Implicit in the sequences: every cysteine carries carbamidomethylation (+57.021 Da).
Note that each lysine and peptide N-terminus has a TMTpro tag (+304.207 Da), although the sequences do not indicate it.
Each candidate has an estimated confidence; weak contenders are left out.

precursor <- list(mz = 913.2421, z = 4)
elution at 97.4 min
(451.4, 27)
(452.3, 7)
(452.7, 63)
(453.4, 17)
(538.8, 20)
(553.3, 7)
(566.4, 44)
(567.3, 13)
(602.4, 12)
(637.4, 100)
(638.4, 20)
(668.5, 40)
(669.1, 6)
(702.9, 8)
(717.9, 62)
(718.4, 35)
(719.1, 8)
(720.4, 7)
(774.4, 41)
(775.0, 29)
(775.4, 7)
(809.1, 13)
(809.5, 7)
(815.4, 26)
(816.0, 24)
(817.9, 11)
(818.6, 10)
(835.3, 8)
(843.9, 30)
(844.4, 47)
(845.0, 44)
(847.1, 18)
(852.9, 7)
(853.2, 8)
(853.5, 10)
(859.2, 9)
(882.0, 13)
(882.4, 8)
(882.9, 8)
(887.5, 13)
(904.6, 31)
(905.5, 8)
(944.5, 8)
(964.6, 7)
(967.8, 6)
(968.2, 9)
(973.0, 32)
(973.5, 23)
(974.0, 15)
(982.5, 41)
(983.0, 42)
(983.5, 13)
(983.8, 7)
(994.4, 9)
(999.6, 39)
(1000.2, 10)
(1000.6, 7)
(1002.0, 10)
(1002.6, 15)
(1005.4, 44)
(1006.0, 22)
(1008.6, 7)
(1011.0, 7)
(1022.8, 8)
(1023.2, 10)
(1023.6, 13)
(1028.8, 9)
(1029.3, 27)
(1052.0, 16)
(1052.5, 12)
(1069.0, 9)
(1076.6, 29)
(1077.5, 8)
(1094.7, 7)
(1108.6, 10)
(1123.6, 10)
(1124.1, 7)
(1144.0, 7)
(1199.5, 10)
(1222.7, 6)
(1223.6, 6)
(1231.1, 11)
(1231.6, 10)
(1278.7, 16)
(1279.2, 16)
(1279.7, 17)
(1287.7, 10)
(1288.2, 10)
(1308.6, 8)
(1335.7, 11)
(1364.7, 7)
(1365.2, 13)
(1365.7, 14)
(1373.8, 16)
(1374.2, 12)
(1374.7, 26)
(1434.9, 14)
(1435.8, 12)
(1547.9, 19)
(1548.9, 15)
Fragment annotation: 451.4 [y1], 566.4 [y2], 637.4 [y3], 904.6 [y6], 452.7 [y6^2], 1076.6 [y8], 702.9 [y11^2], 815.4 [y14^2], 844.4 [y15^2], 944.5 [y17^2], 973.0 [y18^2], 1008.6 [y19^2], 1052.0 [y20^2], 1108.6 [y21^2], 1094.7 [b7], 1222.7 [b8], 1335.7 [b9], 668.5 [b9^2], 1434.9 [b10], 717.9 [b10^2], 1547.9 [b11], 982.5 [b16^2], 1011.0 [b17^2], 1123.6 [b20^2], 1231.1 [b22^2], 1287.7 [b23^2], 1373.8 [b25^2], 999.6 [y19-18^2], 1364.7 [b25-18^2], 887.5 [y16^2 or y6-17], 1278.7 [y24^2 or b23-18^2], 452.3 [y1 M+1], 567.3 [y2 M+1], 638.4 [y3 M+1], 905.5 [y6 M+1], 1077.5 [y8 M+1], 1435.8 [b10 M+1], 1548.9 [b11 M+1]
Likeliest peptide: LIDEYGVQLVISAGNSGPGANTIGDPGLADK (99%)
Molecular formula: C148[13C]14H263N37[15N]4O53; Explained intensity: 49%; Bonds covered: 17 of 30; Stretches of unproven order: L1-V7, N15-S16, P18-A20, N21-T22, G24-D25, P26-L28

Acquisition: The sample comes from Streptomyces formicae. Experimental condition: material: whole-cell biomass; medium: SFM agar; time: 5 days growth. The proteins were cleaved with trypsin. These are CID spectra acquired on Orbitrap Eclipse. The fragment scans are low resolution (about ±0.5 m/z).